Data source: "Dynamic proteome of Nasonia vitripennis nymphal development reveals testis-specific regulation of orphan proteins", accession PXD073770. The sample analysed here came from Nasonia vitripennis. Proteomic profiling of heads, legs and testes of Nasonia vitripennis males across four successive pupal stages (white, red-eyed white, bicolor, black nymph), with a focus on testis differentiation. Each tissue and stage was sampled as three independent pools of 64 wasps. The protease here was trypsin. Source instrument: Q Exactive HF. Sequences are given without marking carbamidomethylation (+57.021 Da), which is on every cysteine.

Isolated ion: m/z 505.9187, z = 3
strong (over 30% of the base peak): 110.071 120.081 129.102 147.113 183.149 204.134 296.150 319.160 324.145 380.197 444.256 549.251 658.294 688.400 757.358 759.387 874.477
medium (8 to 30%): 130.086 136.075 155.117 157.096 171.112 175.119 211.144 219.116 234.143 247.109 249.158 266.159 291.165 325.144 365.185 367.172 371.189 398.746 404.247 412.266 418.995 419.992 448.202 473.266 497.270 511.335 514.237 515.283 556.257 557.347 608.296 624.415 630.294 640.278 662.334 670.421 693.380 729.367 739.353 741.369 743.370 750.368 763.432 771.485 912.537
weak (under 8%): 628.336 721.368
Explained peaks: 110.071 = Imm-H | 129.102 = y1-H2O | 380.197 = y7 2+ | 549.251 = y5 | 183.149 = internal PI-CO | 759.387 = y7 | 658.294 = b7 | 120.081 = Imm-F | 204.134 = y2 | 147.113 = y1 | 757.358 = b8 | 319.160 = y3 | 662.334 = y6 | 130.086 = y1-NH3 | 640.278 = b7-H2O | 211.144 = internal PI | 556.257 = internal PITEN(+0.98) | 729.367 = a8 | 739.353 = b8-H2O | 448.202 = y4 | 367.172 = b4 | 157.096 = internal GV | 630.294 = a7 | 371.189 = y7-H2O 2+ | 741.369 = y7-H2O | 514.237 = b5
Possible identities: {"ATHGFSGVPITEN(+0.98)GK": 0.99}
Elemental formula: C66H102N18O23
Share of listed intensity explained: 54%
Bond coverage: 10 of 14
Protein: Inosine-5'-monophosphate dehydrogenase (A0A7M7T9R4)
Protein's organism: Nasonia vitripennis